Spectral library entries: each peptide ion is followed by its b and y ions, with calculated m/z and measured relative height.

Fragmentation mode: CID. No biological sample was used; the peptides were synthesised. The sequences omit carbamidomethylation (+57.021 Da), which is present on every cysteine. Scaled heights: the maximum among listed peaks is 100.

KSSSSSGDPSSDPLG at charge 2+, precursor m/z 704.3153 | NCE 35
286.176  38 [y(3)+] | 390.198  1 [b(4)+] | 401.203  8 [y(4)+] | 477.230  3 [b(5)+] | 488.235  3 [y(5)+] | 561.731  5 [b(12)++] | 564.262  6 [b(6)+] | 575.267  2 [y(6)+] | 610.257  36 [b(13)++] | 621.284  5 [b(7)+] |
666.799  100 [b(14)++] | 672.320  80 [y(7)+] | 736.311  86 [b(8)+] | 787.347  4 [y(8)+] | 833.364  3 [b(9)+] | 844.368  5 [y(9)+] | 920.396  9 [b(10)+] | 931.400  5 [y(10)+] | 1007.428  14 [b(11)+] | 1018.432  3 [y(11)+] |
1105.464  5 [y(12)+] | 1122.455  79 [b(12)+] | 1192.496  2 [y(13)+]

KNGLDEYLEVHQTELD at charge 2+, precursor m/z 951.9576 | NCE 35
376.171  1 [y(3)+] | 413.251  3 [b(4)+] | 477.219  2 [y(4)+] | 485.727  3 [y(8)++] | 528.278  16 [b(5)+] | 542.269  3 [y(9)++] | 581.293  2 [b(10)++] | 605.278  8 [y(5)+] | 623.801  2 [y(10)++] | 649.822  7 [b(11)++] |
657.320  9 [b(6)+] | 688.322  3 [y(11)++] | 713.852  27 [b(12)++] | 742.337  49 [y(6)+] | 745.836  3 [y(12)++] | 764.376  14 [b(13)++] | 802.378  11 [y(13)++] | 820.384  58 [b(7)+] | 828.897  82 [b(14)++] | 830.889  8 [y(14)++] |
841.405  29 [y(7)+] | 885.439  100 [b(15)++] | 887.910  77 [y(15)++] | 933.468  56 [b(8)+] | 970.448  16 [y(8)+] | 1062.510  28 [b(9)+] | 1083.532  14 [y(9)+] | 1161.579  50 [b(10)+] | 1246.595  12 [y(10)+] | 1298.638  31 [b(11)+] |
1375.638  16 [y(11)+] | 1426.696  11 [b(12)+] | 1490.665  7 [y(12)+] | 1527.744  4 [b(13)+] | 1660.770  5 [y(14)+] | 1774.813  5 [y(15)+]

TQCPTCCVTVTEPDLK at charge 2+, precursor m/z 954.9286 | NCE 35
390.144  6 [b(3)+] | 472.277  27 [y(4)+] | 601.319  7 [y(5)+] | 702.367  35 [y(6)+] | 711.834  2 [y(12)++] | 748.275  3 [b(6)+] | 760.360  7 [y(13)++] | 801.435  8 [y(7)+] | 840.375  100 [y(14)++] | 902.483  17 [y(8)+] |
904.405  2 [y(15)++] | 908.306  2 [b(7)+] | 1001.551  3 [y(9)+] | 1007.374  7 [b(8)+] | 1108.422  4 [b(9)+] | 1161.582  8 [y(10)+] | 1207.490  17 [b(10)+] | 1308.538  5 [b(11)+] | 1321.613  6 [y(11)+] | 1422.660  2 [y(12)+] |
1437.581  14 [b(12)+] | 1519.713  40 [y(13)+] | 1649.660  3 [b(14)+] | 1679.744  9 [y(14)+] | 1762.745  1 [b(15)+]